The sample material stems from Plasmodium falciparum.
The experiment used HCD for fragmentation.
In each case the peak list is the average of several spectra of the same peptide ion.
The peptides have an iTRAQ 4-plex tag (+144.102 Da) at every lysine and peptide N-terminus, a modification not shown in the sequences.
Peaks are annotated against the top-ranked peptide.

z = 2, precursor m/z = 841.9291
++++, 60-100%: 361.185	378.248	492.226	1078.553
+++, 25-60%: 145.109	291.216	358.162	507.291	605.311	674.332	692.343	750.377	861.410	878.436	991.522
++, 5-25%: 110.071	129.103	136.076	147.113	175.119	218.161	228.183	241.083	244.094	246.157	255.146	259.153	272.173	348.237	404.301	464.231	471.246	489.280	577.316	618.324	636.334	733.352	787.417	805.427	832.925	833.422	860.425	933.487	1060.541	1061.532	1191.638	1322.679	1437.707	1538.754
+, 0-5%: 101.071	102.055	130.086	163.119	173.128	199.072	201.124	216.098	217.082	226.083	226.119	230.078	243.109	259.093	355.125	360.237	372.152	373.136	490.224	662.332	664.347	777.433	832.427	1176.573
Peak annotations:
101.071 immonium Q
102.055 immonium E
145.109 intact tag
173.128 internal LS-CO
199.072 internal ES-H2O
201.124 internal LS
216.098 internal NE-CO
217.082 internal ES
218.161 a1
226.083 internal NE-H2O
241.083 internal EE-H2O
243.109 internal QN
244.094 internal NE
246.157 b1
259.093 internal EE
291.216 y1
355.125 internal NEE-H2O
360.237 y2-H2O
361.185 b2
372.152 internal QNE
373.136 internal NEE
378.248 y2
464.231 a3
489.280 y3-H2O
492.226 b3
507.291 y3
577.316 a4
605.311 b4
618.324 y4-H2O
636.334 y4
664.347 a5
674.332 b5-H2O
692.343 b5
733.352 y5-NH3
750.377 y5
777.433 a6
787.417 b6-H2O
805.427 b6
832.925 prec-H2O++
833.422 prec-NH3++
860.425 y6-H2O
861.410 y6-NH3
878.436 y6
933.487 b7
991.522 y7
1060.541 y8-H2O
1061.532 y8-NH3
1078.553 y8
1176.573 b9
1191.638 y9
1322.679 y10
1437.707 y11
Shortlist:
1. TDMLSLQNEESK | 99%
Modifications: only the fixed ones
Elemental formula: C64[13C]6H119N17[15N]2O26S
Explained intensity: 84%